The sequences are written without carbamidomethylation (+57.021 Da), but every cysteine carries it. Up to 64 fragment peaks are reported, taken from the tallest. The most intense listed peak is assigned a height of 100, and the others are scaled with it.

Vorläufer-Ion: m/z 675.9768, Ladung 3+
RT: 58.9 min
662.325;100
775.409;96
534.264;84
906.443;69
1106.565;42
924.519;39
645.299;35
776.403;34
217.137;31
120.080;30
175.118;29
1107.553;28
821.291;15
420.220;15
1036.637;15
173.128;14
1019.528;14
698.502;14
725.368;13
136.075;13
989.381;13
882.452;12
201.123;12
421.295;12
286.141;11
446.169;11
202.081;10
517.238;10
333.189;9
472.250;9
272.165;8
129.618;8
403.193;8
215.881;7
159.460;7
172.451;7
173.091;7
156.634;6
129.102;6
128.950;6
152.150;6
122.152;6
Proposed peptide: VGECSCQVSLMLQNSSAR, very high
PTMs: only the fixed ones; From protein: Myosin light chain kinase, smooth muscle (MYLK, Q15746); Residues: 800-817; Neutral mass: 2024.909 Da
Ions assigned:
662.325;100 y6
775.409;96 y7
534.264;84 y5
906.443;69 y8
1106.565;42 y10
924.519;39 ?
645.299;35 y6-NH3
776.403;34 ?
217.137;31 ?
120.080;30 ?
175.118;29 y1
1107.553;28 ?
821.291;15 b7
420.220;15 y4
1036.637;15 ?
173.128;14 int. SL-CO
1019.528;14 y9
698.502;14 ?
725.368;13 ?
136.075;13 ?
989.381;13 b9-H2O
882.452;12 ?
201.123;12 int. SL
421.295;12 ?
286.141;11 b3
446.169;11 b4
202.081;10 int. NS
517.238;10 y5-NH3
333.189;9 y3
472.250;9 ?
272.165;8 ?
129.618;8 ?
403.193;8 y4-NH3
215.881;7 ?
159.460;7 ?
172.451;7 ?
173.091;7 ?
156.634;6 ?
129.102;6 a2
128.950;6 ?
152.150;6 ?
122.152;6 ?

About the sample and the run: The analysed material came from Homo sapiens. Sample conditions: strain: HCA2-hTert; material: primary fibroblasts; genotype: wild type; treatment: heavy SILAC labeling (13C6 Arg, 13C6 Lys); time: 2 days of labeling; medium: SILAC MEM with 15% dialyzed FBS; setting: confluent quiescent culture. The protein sample was treated with trypsin for digestion. How were the ions fragmented? By HCD.